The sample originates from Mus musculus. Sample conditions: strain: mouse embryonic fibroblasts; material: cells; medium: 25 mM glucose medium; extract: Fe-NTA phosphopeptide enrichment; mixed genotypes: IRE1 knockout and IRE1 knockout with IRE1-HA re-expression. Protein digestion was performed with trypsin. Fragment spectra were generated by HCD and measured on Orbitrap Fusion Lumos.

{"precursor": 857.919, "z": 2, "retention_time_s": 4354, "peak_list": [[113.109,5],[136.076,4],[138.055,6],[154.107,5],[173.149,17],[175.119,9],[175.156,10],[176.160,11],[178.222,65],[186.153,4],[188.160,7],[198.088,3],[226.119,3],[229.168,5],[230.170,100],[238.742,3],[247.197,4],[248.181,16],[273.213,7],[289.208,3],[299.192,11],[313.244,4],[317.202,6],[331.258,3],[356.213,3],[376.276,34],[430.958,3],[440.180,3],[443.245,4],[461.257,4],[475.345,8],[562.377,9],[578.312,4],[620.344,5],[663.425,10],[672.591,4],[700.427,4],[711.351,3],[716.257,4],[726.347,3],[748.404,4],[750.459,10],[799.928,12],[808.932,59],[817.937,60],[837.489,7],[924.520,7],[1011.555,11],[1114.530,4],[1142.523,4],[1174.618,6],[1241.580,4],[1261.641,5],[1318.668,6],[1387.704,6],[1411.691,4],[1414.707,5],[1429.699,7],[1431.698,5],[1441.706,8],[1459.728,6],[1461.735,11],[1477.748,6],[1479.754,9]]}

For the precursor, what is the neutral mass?
The expression (m/z − 1.00728) × 2 evaluates to 1713.823 Da.

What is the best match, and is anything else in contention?
(+229.16)-S(+79.97)GSYSSSSTSVK(+229.16) (fairly confident) / (+229.16)-SGS(+79.97)YSSSSTSVK(+229.16) (doubtful)

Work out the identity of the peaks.
y1+ at 376.276, y2+ at 475.345, y3+ at 562.377, y4+ at 663.425, y5+ at 750.459, y6+ at 837.489, y7+ at 924.520, y8+ at 1011.555, y9+ at 1174.618, y10+ at 1261.641, y11+ at 1318.668, b2-H3PO4+ at 356.213, b3-H3PO4+ at 443.245, b10-H3PO4+ at 1142.523, b11-H3PO4+ at 1241.580, parent-H3PO4++ at 808.932, imm Y at 136.076, whole tag at 230.170

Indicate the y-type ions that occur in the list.
y1, y2, y3, y4, y5, y6, y7, y8, y9, y10 and y11.